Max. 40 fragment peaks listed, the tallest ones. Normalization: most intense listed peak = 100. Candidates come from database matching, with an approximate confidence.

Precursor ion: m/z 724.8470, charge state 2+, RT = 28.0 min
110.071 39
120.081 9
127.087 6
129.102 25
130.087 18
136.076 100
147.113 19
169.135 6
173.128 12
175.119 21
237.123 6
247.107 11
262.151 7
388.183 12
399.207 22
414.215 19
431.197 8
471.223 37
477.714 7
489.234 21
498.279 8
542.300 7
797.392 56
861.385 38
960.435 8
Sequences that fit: {"(-17.03)-QLYTVTM(+15.99)DVHSR": "almost certain, 99%"}
Formula: C62H97N17O21S; Theoretical neutral mass: 1447.6766 Da; Intensity explained: 71%; Backbone bonds with an ion: 7 of 11; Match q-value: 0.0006; From protein: RNA cytidine acetyltransferase (NAT10, Q9H0A0); Protein positions: 159-170; Neutral mass: 1447.679 Da; Stretches of unproven order: Q1-Y3, T6-D8
Annotated peaks: 175.119 (y1), 262.151 (y2), 399.207 (y3), 498.279 (y4), 861.385 (y7), 431.197 (y7²⁺), 388.183 (b3), 489.234 (b4), 797.392 (y7-CH4SO), 471.223 (b4-H2O), 110.071 (imm(H)), 136.076 (imm(Y))

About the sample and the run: The biological material was derived from Homo sapiens. Protein digestion was performed with trypsin. MS instrument: Q Exactive | fragmentation: HCD.